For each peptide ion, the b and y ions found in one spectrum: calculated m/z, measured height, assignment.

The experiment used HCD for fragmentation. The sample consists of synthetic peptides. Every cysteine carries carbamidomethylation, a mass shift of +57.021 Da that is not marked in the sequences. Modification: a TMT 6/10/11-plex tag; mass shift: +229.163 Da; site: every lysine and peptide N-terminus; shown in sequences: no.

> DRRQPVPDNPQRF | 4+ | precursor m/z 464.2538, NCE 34
```text
* 166.086 / 5% "y1"
* 219.805 / 1% "b3+++"
* 251.153 / 2% "b2++"
* 262.491 / 4% "b4+++"
* 274.153 / 40% "y4++"
* 294.842 / 13% "b5+++"
* 322.187 / 11% "y2"
* 327.865 / 31% "b6+++"
* 329.203 / 3% "b3++"
* 345.197 / 35% "b1"
* 360.215 / 7% "b7+++"
* 393.233 / 5% "b4++"
* 398.558 / 100% "b8+++"
* 436.572 / 33% "b9+++"
* 441.759 / 5% "b5++"
* 450.246 / 23% "y3"
* 491.293 / 15% "b6++"
* 501.298 / 2% "b2"
* 503.939 / 10% "y12+++"
* 511.609 / 2% "b11+++"
* 539.820 / 2% "b7++"
* 547.299 / 69% "y4"
* 597.333 / 36% "b8++"
* 654.354 / 16% "b9++"
* 661.342 / 22% "y5"
* 776.369 / 5% "y6"
* 873.421 / 12% "y7"
```

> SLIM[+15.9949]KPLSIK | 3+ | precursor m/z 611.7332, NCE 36
```text
* 317.202 / 41% "b1"
* 376.276 / 53% "y1"
* 393.768 / 4% "y5++"
* 430.286 / 48% "b2"
* 489.360 / 23% "y2"
* 524.335 / 35% "b5++"
* 543.370 / 41% "b3"
* 572.397 / 30% "y6++"
* 576.392 / 54% "y3"
* 629.404 / 14% "b7++"
* 645.915 / 9% "y7++"
* 672.920 / 9% "b8++"
* 689.476 / 11% "y4"
* 690.406 / 4% "b4"
* 702.457 / 9% "y8++"
* 729.462 / 6% "b9++"
* 758.999 / 6% "y9++"
* 786.529 / 100% "y5"
* 1047.664 / 1% "b5"
* 1143.786 / 2% "y6"
```

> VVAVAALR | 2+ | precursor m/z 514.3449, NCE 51
```text
* 175.119 / 90% "y1"
* 288.203 / 7% "y2"
* 329.239 / 52% "b1"
* 359.240 / 5% "y3"
* 428.307 / 53% "b2"
* 430.277 / 7% "y4"
* 499.344 / 100% "b3"
* 529.346 / 4% "y5"
* 598.413 / 58% "b4"
* 600.383 / 5% "y6"
* 669.450 / 25% "b5"
* 699.451 / 7% "y7"
* 740.487 / 3% "b6"
```